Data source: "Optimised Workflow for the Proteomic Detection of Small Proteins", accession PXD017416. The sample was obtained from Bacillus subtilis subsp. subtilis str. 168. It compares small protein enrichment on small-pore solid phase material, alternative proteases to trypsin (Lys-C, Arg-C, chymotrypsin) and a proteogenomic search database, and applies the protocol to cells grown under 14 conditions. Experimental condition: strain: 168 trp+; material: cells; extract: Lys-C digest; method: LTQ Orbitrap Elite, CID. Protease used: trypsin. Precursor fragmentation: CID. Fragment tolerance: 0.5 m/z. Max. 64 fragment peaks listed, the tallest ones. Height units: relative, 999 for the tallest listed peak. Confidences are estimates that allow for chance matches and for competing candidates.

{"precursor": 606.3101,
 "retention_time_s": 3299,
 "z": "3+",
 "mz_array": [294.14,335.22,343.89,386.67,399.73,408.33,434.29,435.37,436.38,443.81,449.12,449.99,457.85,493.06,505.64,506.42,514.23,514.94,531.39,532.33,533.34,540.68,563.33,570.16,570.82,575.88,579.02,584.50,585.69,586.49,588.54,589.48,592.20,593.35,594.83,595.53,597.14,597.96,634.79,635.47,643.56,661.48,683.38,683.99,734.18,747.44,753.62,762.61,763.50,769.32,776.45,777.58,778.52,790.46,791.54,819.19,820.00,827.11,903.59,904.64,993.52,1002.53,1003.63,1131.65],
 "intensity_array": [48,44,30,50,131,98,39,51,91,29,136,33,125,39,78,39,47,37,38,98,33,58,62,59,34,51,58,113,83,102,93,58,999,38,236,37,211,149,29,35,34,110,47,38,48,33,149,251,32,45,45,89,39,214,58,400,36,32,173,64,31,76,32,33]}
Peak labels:
y5 532.33
y6 +E 661.48
y7 +E 790.46
y8 +L 903.59
y9 +V 1002.53
y10 +E 1131.65
y12^2 +PH 683.38
y14^2 +GT 762.61
y15^2 +I 819.19
b2 +(carb)-HI 294.14
b7^2 408.33
b8^2 +V 457.85
b10^2 +LE 579.02
y14-H2O^2 753.62
b4-H2O 434.29
b5-H2O 531.39
b14-H2O^2 777.58
y5 13C 533.34
y7 13C 791.54
y8 13C 904.64
y9 13C 1003.63
Peptide matches:
  (carb)-HIGTPHEVLEEGQTVK (prob. 80%)
  other (prob. 20%)
Neutral mass: 1815.908 Da